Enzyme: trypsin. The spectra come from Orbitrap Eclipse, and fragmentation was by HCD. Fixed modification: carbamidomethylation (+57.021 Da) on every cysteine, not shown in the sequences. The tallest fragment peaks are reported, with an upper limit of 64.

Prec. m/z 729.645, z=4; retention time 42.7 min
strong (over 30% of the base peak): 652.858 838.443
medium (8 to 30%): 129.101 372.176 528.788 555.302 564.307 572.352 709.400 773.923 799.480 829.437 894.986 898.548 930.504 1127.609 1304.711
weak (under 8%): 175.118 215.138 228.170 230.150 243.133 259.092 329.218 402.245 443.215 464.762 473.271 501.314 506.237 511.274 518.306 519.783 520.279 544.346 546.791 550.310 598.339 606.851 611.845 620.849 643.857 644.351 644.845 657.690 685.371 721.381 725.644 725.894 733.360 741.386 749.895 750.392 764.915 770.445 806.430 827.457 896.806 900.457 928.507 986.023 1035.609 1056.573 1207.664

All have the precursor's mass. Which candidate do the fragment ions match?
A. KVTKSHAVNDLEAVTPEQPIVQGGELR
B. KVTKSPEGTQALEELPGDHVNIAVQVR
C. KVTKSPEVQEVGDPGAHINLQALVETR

Which one? B, KVTKSPEGTQALEELPGDHVNIAVQVR.

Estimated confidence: 0.99
Fragment assignments: y1+ at 175.12; int. LE-CO at 215.14; b2+ at 228.17; int. TK at 230.15; int. LE at 243.13; int. EE at 259.09; b3+ at 329.22; int. LEE at 372.18; y3+ at 402.25; int. ALEE at 443.22; b9++ at 464.76; y13+++ at 473.27; y4+ at 501.31; int. PGDHV at 506.24; y9++ at 518.31; b10-H2O++ at 519.78; b10-NH3++ at 520.28; b10++ at 528.79; b5+ at 544.35; b11-H2O++ at 555.30; b11++ at 564.31; y5+ at 572.35; b12-H2O++ at 611.85; b12++ at 620.85; y12-H2O++ at 643.86; y12-NH3++ at 644.35; y12++ at 652.86; b13++ at 685.37; y13++ at 709.40; b14-NH3++ at 741.39; b14++ at 749.90; b14++ isotope at 750.39; y14-H2O++ at 764.92; b7+ at 770.45; y14++ at 773.92; y7+ at 799.48; b15++ at 806.43; b8+ at 827.46; y15-H2O++ at 829.44; y15++ at 838.44; y16++ at 894.99; y25+++ at 896.81; y8+ at 898.55; b9+ at 928.51; y17++ at 930.50; y18-NH3++ at 986.02; y9+ at 1035.61; b10+ at 1056.57; b11+ at 1127.61; y11+ at 1207.66; y12+ at 1304.71